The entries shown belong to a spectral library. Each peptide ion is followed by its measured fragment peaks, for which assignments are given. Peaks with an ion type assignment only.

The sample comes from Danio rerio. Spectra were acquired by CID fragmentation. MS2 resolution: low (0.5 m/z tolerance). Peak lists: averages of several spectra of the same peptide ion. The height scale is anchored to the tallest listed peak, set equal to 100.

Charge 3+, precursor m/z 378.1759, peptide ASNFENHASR
m=159.00 h=7 b2+
m=357.20 h=10 y6++
m=372.20 h=56 precursor-H2O+++
m=420.20 h=2 b4+
m=430.80 h=25 y7++
m=487.80 h=100 y8++
m=531.20 h=22 y9++ or b5-H2O+
m=584.40 h=3 y5+
m=713.40 h=3 y6+
P(correct): 99%

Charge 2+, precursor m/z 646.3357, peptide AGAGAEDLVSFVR
m=274.20 h=8 y2+
m=328.20 h=10 b5+
m=421.40 h=27 y3+
m=439.40 h=7 b6-H2O+
m=457.20 h=10 b6+
m=508.40 h=100 y4+
m=509.40 h=30 y4+ isotope
m=554.20 h=7 b7-H2O+
m=572.40 h=8 b7+
m=607.40 h=44 y5+
m=608.40 h=12 y5+ isotope
m=637.40 h=22 precursor-H2O++
m=667.40 h=14 b8-H2O+
m=685.40 h=7 b8+
m=720.40 h=11 y6+
m=766.40 h=17 b9-H2O+
m=767.40 h=10 b9-H2O+ isotope
m=784.40 h=26 b9+
m=785.40 h=7 b9+ isotope
m=835.60 h=31 y7+
m=836.40 h=14 y7+ isotope
m=871.40 h=8 b10+
m=964.60 h=28 y8+
m=965.60 h=19 y8+ isotope
m=1000.60 h=7 b11-H2O+
m=1035.60 h=10 y9+
m=1036.60 h=7 y9+ isotope
m=1092.60 h=14 y10+
m=1093.60 h=7 y10+ isotope
m=1117.60 h=9 b12+
P(correct): 99%